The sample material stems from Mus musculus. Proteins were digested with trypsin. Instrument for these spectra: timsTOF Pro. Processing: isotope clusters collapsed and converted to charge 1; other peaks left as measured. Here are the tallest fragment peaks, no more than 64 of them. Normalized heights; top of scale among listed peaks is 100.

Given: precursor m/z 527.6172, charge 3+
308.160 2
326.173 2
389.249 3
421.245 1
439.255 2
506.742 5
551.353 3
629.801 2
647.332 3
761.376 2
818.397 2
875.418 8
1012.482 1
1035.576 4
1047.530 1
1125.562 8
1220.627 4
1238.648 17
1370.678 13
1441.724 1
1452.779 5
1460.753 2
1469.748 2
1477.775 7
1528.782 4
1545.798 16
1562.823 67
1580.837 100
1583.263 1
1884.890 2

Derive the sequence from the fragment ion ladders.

Precursor at m/z 527.6172 and 3+, hence neutral mass 1579.830 Da.

y series, C-terminal end first, starting from the mass of water plus a proton (19.018):
y ion 389.249: +370.231 = a stretch of undetermined residues
y ion 647.332: +258.083 = a gap consistent with E + E
y ion 761.376: +114.044 = N
y ion 818.397: +57.021 = G
y ion 875.418: +57.021 = G
y ion 1012.482: +137.064 = H
y ion 1125.562: +113.080 = L/I
y ion 1238.648: +113.086 = L/I
y ion 1452.779: +214.131 = a gap (could be L/I + T, in either order)
Interval from the last y ion to the full peptide (MH+): 128.06 = Q

Combined: Q<214.131>LLHGGN<258.083><370.231>. These steps give only the mass of each gap. I and L are not distinguished.

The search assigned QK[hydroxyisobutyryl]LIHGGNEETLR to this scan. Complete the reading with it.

The gap of 214.131 is K[hydroxyisobutyryl], calculated 214.132.
The gap of 258.083 is EE, calculated 258.085.
The gap of 370.231 is TLR, calculated 370.233.
The whole peptide comes to 1579.832 Da, against 1579.830 measured.

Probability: 85%
Ions assigned: b2-NH3+ 326.17, y3+ 389.25, b3-NH3+ 439.26, y9++ 506.74, b4-H2O+ 551.35, y5+ 647.33, y6+ 761.38, y7+ 818.40, y8+ 875.42, y9+ 1012.48, y10+ 1125.56, y11-H2O+ 1220.63, y11+ 1238.65, y12+ 1452.78, parent+ 1580.84